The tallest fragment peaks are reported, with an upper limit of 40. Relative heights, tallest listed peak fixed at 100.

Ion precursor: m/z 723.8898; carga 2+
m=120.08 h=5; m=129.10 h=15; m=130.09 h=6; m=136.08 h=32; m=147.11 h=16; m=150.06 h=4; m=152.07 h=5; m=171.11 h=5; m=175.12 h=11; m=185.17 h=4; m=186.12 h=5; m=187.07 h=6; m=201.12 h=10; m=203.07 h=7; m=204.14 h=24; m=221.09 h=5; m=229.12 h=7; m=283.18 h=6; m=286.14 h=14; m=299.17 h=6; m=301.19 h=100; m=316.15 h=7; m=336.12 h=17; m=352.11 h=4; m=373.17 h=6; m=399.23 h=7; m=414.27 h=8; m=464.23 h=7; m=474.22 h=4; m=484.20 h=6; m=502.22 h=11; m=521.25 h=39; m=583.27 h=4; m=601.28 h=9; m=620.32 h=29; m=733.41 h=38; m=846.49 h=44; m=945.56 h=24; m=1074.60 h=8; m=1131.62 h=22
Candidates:
1. SDIGEVILVGGMTR (confidence 0.99)
Calculated mass: 1445.7548 Da | Cleavages seen: 10 of 13 | Protein's organism: Homo sapiens | Measured neutral mass: 1445.765 Da | Order taken from the database: S1-D2, G11-T13
Labelled peaks: 171.11: int(IG); 175.12: y1; 187.07: int(GE); 201.12: int(DI-CO); 203.07: b2; 229.12: int(DI); 286.14: int(DIG); 316.15: b3; 373.17: b4; 399.23: int(IGEV); 464.23: y4; 474.22: a5; 484.20: b5-H2O; 502.22: b5; 521.25: y5; 583.27: b6-H2O; 601.28: b6; 620.32: y6; 733.41: y7; 846.49: y8; 945.56: y9; 1074.60: y10; 1131.62: y11

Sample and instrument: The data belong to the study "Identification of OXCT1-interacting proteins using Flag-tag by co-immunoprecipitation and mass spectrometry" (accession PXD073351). Taxonomy: Homo sapiens. Flag immunoprecipitation from Huh7 cells, Flag peptide elution, SDS-PAGE with Coomassie staining, band excision, TCEP reduction, iodoacetamide alkylation, in-gel trypsin digestion; LC-MS/MS on Q Exactive HF-X. Conditions of this sample: strain: Huh7; material: cells; extract: Flag immunoprecipitate, in-gel trypsin digest. Peptides were generated by digestion with trypsin. Tandem mass spectra were obtained on Q Exactive HF-X by means of HCD fragmentation.